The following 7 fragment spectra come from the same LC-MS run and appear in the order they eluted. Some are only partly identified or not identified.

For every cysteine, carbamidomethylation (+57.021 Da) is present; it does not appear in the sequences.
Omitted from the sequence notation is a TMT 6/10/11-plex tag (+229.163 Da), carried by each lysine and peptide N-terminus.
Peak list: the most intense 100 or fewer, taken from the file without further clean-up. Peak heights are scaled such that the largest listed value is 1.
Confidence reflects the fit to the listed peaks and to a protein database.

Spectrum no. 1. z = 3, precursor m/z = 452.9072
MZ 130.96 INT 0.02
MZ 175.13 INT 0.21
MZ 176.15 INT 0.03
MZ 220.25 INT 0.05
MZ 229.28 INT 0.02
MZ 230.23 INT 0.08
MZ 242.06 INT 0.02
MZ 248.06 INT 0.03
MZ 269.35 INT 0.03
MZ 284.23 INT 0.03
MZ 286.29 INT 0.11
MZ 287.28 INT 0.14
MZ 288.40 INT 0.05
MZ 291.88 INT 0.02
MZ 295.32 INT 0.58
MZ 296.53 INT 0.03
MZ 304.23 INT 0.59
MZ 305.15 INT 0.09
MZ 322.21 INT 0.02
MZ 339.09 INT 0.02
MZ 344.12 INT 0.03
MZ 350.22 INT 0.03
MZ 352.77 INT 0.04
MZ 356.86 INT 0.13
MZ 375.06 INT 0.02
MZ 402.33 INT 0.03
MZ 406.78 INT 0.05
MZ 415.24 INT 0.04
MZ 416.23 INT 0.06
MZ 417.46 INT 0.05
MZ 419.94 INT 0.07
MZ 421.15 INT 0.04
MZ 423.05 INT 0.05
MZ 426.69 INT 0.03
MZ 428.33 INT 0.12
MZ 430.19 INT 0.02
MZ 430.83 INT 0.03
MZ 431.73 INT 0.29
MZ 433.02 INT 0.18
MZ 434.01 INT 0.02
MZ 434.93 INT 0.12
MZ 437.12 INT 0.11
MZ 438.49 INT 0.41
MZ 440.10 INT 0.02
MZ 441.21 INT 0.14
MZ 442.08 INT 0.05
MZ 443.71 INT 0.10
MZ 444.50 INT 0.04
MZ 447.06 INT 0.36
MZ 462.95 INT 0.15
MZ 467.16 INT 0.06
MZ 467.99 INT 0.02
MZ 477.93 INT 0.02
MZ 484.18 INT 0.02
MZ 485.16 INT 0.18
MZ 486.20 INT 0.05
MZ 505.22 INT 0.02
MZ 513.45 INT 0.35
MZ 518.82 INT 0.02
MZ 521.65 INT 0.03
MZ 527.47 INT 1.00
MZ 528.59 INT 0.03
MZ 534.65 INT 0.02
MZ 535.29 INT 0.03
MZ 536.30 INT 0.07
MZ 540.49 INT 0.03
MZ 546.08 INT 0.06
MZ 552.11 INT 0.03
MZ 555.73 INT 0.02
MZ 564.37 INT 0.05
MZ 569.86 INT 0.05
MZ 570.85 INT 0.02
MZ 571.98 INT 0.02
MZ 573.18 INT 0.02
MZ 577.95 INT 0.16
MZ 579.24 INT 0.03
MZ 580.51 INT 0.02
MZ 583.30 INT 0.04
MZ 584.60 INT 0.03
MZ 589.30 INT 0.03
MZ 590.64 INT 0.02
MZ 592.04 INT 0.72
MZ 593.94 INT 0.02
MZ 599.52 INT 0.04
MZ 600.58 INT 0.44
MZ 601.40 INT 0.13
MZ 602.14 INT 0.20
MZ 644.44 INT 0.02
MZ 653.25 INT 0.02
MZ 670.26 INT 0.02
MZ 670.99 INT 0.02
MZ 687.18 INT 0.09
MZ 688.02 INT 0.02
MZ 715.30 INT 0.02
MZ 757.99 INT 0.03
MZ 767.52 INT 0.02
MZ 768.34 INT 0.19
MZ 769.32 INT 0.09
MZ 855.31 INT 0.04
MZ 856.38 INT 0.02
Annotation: y(1) +R at 175.13, y(2) +E at 304.23, y(3) +E at 433.02, y(4) +R at 589.30, y(4)(2+) at 295.32, y(7)(2+) +PAD at 437.12, b(1) +G at 287.28, b(3) +PT at 485.16, b(6) +PAD at 768.34, b(7)(2+) +R at 462.95, b(8)(2+) +E at 527.47, b(9)(2+) +E at 592.04, p-H2O(3+) at 447.06, y(3)+i at 434.01, b(3)+i at 486.20, b(6)+i at 769.32
Top hit: GPTPADREER [0.85]
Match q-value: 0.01
Protein's organism: Paratrimastix pyriformis
Measured neutral mass: 1355.700 Da

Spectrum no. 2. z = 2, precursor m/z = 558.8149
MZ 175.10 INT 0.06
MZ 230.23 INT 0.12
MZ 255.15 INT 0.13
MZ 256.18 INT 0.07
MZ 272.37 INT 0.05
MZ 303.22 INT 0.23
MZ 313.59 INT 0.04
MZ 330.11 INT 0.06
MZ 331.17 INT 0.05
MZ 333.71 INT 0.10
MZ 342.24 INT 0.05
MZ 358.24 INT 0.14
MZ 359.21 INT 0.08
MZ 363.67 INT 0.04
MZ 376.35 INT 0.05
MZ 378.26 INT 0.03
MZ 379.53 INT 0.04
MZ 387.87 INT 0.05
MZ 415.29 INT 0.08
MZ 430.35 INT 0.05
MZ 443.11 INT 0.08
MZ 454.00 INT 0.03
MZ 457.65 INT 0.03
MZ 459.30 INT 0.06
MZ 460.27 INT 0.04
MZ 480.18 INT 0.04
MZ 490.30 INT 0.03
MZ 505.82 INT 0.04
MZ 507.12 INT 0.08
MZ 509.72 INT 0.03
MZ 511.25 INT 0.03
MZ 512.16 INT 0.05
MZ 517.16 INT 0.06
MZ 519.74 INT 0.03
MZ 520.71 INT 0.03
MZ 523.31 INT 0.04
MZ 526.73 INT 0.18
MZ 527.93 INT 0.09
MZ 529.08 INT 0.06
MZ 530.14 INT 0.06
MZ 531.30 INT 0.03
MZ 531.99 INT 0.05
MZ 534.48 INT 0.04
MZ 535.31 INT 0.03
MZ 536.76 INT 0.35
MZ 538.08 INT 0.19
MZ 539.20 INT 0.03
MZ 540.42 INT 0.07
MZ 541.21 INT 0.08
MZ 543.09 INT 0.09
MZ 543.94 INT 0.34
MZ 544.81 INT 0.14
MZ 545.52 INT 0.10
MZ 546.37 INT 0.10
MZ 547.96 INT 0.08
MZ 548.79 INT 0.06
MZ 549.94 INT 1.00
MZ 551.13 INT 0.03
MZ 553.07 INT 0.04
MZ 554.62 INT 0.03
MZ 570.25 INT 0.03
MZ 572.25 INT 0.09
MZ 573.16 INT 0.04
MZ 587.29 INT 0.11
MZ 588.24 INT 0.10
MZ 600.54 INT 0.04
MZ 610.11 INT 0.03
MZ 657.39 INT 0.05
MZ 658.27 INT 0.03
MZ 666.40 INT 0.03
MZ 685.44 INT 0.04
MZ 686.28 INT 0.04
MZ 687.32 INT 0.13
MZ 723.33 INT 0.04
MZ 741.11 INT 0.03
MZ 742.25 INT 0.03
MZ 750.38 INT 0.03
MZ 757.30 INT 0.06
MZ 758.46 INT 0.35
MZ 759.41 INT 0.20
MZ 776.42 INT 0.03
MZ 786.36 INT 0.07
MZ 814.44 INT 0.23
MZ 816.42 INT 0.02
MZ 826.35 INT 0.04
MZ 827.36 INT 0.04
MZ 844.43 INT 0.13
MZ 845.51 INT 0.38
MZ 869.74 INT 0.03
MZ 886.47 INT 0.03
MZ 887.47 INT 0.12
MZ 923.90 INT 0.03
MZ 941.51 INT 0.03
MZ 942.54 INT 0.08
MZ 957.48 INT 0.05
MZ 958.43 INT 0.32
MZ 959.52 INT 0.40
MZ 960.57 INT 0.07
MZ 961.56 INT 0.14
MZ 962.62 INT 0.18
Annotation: y(1) +R at 175.10, y(6) at 687.32, b(2) +TV at 430.35, b(3) +S at 517.16, b(5) +AP at 685.44, b(6) +E at 814.44, b(7) +Q at 942.54, y(4)-H2O at 511.25, b(4)-H2O at 570.25, y(2) or a(1) at 303.22, p-H2O(2+) at 549.94
Top hit: TVSAPEQR [0.90]
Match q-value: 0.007
Protein's organism: Paratrimastix pyriformis
Measured neutral mass: 1115.615 Da

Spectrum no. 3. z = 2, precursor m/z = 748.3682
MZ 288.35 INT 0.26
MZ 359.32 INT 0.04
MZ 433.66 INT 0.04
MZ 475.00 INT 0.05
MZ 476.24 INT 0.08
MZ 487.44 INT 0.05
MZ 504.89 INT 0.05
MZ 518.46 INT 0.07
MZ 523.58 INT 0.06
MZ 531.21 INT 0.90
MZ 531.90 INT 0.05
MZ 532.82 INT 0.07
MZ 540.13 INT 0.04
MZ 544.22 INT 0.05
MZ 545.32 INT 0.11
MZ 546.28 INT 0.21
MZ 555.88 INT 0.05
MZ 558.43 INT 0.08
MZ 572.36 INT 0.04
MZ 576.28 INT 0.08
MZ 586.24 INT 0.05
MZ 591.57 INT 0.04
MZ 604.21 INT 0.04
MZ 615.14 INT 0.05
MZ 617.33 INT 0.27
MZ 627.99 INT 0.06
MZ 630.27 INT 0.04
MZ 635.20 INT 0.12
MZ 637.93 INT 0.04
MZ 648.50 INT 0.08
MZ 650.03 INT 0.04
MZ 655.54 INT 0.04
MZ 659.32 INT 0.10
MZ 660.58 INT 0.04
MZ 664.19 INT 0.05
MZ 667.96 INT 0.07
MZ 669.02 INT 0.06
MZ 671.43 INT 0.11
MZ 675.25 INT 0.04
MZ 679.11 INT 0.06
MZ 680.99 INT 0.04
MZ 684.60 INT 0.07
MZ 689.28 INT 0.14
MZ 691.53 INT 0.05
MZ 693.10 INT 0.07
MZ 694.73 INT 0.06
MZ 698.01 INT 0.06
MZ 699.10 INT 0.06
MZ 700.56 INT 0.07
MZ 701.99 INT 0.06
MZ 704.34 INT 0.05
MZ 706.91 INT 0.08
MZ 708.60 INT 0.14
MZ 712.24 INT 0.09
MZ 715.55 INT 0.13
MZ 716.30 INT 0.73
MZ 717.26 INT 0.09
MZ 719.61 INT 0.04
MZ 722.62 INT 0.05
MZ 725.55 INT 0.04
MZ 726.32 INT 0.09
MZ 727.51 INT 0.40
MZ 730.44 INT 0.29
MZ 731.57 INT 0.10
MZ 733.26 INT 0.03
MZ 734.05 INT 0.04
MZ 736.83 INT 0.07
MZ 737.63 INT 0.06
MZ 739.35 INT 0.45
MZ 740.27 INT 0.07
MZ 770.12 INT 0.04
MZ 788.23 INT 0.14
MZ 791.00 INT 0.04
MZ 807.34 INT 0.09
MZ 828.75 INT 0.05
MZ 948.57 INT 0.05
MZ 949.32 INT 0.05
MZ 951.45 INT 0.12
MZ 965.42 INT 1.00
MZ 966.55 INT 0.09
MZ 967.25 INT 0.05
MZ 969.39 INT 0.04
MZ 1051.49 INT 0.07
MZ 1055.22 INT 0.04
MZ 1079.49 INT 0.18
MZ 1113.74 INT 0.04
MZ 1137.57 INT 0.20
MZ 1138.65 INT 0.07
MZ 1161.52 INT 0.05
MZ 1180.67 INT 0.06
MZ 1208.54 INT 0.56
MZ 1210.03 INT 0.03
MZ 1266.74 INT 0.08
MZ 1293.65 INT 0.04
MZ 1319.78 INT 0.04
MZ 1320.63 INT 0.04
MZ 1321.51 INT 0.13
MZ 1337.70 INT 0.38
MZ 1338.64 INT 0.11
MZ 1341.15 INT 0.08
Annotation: none
Top hit: no peptide assigned
Measured neutral mass: 1494.722 Da

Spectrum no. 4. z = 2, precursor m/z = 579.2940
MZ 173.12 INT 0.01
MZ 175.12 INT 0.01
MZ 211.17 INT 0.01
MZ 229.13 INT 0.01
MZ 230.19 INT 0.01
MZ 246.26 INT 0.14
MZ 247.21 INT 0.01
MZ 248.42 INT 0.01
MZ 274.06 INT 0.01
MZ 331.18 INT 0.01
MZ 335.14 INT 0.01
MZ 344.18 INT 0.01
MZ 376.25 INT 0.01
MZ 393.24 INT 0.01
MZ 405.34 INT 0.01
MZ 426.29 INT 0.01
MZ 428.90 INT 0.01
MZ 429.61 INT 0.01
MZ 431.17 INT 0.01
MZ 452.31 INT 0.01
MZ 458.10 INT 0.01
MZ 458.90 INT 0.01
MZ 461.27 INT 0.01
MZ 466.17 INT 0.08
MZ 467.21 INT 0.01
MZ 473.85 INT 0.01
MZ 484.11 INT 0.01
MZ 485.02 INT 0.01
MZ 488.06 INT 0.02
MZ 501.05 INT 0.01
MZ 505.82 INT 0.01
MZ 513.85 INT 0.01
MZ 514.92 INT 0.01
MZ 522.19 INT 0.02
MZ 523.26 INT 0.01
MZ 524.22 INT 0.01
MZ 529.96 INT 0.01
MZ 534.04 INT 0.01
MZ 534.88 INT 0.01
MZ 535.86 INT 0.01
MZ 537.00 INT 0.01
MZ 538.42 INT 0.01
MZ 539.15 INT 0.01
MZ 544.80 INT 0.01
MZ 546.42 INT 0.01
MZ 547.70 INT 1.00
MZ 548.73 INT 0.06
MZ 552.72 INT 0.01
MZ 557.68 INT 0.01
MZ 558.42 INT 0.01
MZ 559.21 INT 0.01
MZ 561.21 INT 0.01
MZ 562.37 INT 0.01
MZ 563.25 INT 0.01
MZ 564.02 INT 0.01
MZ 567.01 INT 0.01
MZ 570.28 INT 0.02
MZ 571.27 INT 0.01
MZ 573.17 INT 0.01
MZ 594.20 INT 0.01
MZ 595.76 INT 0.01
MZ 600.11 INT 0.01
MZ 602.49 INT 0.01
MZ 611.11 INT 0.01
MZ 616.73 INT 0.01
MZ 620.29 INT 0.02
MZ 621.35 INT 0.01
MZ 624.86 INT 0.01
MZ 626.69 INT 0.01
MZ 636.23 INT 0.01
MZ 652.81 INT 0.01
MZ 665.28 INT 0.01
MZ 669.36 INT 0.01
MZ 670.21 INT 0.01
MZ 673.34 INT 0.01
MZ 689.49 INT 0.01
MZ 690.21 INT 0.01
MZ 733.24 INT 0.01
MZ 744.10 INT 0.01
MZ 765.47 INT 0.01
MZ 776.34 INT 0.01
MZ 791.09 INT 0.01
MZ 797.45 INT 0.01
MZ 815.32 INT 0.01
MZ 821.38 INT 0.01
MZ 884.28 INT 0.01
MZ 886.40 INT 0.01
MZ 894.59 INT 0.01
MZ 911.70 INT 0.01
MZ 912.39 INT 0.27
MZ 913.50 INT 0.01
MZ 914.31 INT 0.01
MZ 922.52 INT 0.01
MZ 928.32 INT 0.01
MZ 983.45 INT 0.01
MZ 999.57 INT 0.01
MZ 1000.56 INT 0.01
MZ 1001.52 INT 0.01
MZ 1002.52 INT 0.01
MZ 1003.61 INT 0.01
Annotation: y(2) +AR at 246.26, b(2) +YE at 522.19, b(5) +FQD at 912.39, p-H2O(2+) at 570.28, b(2)+i at 523.26, b(5)+i at 913.50
Top hit: YEFQDAR [0.30]
Measured neutral mass: 1156.573 Da

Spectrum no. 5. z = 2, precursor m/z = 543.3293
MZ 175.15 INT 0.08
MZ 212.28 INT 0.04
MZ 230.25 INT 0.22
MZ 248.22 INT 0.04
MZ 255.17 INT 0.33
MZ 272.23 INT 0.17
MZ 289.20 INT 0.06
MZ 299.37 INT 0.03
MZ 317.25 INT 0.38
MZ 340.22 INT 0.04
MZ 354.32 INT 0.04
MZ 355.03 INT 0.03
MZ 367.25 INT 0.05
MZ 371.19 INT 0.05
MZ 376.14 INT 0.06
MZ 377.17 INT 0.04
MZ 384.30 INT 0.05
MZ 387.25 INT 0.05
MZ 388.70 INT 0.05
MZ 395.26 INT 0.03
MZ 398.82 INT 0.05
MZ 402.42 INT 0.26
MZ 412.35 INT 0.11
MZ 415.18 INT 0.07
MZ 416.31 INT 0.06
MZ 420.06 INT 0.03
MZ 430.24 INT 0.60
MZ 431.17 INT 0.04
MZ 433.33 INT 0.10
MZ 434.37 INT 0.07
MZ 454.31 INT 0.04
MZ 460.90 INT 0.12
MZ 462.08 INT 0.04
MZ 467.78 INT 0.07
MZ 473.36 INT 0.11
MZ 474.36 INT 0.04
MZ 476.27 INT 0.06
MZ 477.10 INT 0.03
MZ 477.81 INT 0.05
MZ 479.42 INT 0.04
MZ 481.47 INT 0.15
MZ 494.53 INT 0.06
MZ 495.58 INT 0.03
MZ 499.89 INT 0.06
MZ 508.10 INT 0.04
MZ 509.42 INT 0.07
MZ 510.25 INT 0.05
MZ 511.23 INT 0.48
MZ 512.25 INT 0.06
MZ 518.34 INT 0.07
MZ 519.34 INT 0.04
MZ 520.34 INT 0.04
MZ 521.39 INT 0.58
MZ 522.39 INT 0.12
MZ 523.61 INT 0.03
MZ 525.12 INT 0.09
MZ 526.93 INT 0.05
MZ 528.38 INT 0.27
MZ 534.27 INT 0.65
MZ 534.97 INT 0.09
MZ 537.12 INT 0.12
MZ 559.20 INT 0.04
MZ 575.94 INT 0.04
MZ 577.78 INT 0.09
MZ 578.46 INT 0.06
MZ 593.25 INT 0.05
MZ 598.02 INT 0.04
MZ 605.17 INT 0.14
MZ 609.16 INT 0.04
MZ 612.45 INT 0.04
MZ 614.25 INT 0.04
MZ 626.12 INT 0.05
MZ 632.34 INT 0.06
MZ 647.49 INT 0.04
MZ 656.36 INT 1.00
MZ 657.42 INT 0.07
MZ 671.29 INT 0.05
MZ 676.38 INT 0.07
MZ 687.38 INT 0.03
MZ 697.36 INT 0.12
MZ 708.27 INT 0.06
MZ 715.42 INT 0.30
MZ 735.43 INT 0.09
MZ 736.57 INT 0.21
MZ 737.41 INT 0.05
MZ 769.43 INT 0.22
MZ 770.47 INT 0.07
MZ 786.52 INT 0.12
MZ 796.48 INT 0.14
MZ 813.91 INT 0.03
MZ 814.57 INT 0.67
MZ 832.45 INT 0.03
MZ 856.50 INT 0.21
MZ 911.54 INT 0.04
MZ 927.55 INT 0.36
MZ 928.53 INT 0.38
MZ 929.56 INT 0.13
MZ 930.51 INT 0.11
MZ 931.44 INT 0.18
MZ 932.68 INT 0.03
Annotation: y(1) +R at 175.15, y(2) +P at 272.23, y(3) +V at 371.19, y(6) +PST at 656.36, y(7) +I at 769.43, b(1) +S at 317.25, b(2) +I at 430.24, b(5) +PST at 715.42, b(6) +V at 814.57, b(7) +P at 911.54, y(2)-NH3 at 255.17, y(4)-H2O at 454.31, b(2)-H2O at 412.35, b(3)-H2O at 509.42, b(5)-H2O at 697.36, b(6)-H2O at 796.48, a(1) at 289.20, a(2) at 402.42, a(6) at 786.52, p-H2O(2+) at 534.27, b(2)+i at 431.17, y(6)+i at 657.42, y(7)+i at 770.47
Top hit: SIPSTVPR [0.95]
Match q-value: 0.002
Protein's organism: Paratrimastix pyriformis
Measured neutral mass: 1084.644 Da

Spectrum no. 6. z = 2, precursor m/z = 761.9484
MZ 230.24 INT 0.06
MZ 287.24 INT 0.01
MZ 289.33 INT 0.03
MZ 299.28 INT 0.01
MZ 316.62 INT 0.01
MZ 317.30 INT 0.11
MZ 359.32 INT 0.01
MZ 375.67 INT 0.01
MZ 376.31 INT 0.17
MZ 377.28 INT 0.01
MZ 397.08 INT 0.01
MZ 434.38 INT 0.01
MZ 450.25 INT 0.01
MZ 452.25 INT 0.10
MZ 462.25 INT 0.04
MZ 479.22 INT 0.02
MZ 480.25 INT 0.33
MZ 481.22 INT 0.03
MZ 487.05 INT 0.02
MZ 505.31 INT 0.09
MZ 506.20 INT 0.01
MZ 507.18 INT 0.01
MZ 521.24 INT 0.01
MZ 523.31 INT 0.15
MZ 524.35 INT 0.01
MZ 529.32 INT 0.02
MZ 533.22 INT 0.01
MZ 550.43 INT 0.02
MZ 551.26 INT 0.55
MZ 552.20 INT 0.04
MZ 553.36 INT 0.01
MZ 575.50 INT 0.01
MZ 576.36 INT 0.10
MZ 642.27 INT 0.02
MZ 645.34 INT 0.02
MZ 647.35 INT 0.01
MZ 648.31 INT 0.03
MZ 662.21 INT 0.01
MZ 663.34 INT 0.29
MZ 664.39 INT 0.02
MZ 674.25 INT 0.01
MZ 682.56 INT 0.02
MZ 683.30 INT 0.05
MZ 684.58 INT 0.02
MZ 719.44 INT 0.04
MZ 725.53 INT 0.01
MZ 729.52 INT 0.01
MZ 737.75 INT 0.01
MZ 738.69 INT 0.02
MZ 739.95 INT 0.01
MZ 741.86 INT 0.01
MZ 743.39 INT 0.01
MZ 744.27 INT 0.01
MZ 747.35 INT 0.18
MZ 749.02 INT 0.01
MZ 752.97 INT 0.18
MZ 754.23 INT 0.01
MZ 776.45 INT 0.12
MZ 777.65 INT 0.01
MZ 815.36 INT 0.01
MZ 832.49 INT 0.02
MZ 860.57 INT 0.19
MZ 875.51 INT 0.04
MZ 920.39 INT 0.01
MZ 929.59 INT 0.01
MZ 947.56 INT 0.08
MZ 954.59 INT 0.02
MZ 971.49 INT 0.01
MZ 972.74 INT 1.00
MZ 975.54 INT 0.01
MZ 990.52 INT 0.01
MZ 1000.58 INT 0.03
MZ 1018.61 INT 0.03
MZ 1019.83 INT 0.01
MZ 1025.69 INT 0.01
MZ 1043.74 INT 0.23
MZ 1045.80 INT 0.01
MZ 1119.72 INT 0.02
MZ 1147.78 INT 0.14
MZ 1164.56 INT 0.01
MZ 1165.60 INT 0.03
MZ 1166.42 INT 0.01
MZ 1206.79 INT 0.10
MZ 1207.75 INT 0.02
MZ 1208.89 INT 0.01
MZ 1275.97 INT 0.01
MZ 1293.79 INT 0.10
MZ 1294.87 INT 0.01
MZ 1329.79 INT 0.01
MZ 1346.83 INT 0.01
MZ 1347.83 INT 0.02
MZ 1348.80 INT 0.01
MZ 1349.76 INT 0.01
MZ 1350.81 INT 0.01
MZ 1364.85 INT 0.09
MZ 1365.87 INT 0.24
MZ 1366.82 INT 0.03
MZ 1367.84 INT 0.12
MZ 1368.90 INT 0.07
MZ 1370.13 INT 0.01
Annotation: none
Top hit: no reliable match
Measured neutral mass: 1521.882 Da

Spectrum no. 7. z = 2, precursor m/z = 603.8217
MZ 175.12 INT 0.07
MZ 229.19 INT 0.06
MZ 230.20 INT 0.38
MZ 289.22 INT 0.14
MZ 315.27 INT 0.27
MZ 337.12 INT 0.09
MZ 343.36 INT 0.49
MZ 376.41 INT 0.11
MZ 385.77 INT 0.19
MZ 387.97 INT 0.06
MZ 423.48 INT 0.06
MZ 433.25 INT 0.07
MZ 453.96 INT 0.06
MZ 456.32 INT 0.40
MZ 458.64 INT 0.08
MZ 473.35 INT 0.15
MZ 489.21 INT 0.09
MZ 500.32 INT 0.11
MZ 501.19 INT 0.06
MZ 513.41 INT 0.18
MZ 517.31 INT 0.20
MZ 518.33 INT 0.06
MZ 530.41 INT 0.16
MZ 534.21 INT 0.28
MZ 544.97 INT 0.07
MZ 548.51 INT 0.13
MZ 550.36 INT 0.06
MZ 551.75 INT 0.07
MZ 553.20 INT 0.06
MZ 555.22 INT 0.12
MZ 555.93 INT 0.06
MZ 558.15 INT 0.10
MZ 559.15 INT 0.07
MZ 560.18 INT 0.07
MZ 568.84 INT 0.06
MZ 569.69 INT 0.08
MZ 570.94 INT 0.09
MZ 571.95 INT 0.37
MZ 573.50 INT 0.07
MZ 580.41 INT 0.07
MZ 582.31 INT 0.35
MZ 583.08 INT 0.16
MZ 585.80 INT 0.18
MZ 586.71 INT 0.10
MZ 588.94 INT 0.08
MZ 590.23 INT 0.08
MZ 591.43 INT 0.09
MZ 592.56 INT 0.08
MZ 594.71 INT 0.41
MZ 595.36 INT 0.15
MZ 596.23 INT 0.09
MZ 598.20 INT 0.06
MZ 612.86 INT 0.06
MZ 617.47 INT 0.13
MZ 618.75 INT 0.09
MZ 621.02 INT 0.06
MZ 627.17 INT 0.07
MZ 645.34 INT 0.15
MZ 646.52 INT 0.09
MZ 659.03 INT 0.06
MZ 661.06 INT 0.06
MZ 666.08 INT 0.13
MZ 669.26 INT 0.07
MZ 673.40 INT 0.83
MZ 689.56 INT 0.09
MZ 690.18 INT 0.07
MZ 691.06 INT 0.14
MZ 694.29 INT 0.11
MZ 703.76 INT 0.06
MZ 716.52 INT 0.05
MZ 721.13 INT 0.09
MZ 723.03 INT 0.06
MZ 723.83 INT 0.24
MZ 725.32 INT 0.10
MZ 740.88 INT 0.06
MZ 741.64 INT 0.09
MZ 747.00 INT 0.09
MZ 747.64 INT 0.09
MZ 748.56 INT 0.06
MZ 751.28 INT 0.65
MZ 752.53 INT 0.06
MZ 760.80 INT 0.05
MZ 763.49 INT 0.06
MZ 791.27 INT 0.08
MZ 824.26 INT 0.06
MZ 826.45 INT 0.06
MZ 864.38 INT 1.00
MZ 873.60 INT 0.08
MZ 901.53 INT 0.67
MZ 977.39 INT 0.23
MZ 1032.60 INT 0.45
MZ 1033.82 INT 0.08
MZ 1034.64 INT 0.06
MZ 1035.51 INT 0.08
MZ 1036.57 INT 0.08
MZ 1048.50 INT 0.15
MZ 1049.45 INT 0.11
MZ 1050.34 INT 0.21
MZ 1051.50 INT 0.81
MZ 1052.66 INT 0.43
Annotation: y(1) +R at 175.12, y(4) +PMM at 534.21, y(5) +C at 694.29, y(6) +G at 751.28, y(6)(2+) at 376.41, y(7) +L at 864.38, b(1) +L at 343.36, b(2) +L at 456.32, b(3) +G at 513.41, b(4) +C at 673.40, b(6) +PM at 901.53, b(7) +M at 1032.60, a(1) at 315.27, p-H2O(2+) at 594.71
Top hit: LLGCPMMR [0.90]
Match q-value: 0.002
Protein's organism: Paratrimastix pyriformis
Measured neutral mass: 1205.629 Da

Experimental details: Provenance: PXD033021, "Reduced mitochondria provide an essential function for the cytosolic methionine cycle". Sample source (organism): Paratrimastix pyriformis. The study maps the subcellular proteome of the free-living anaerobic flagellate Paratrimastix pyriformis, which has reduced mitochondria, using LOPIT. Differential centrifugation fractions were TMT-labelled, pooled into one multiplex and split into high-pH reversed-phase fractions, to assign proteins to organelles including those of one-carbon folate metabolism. Experimental condition: material: cells; tmt channels: differential centrifugation subcellular fractions (LOPIT). Digested with trypsin. Data were collected with CID fragmentation on Orbitrap Fusion. Fragment m/z values are accurate only to about 0.5.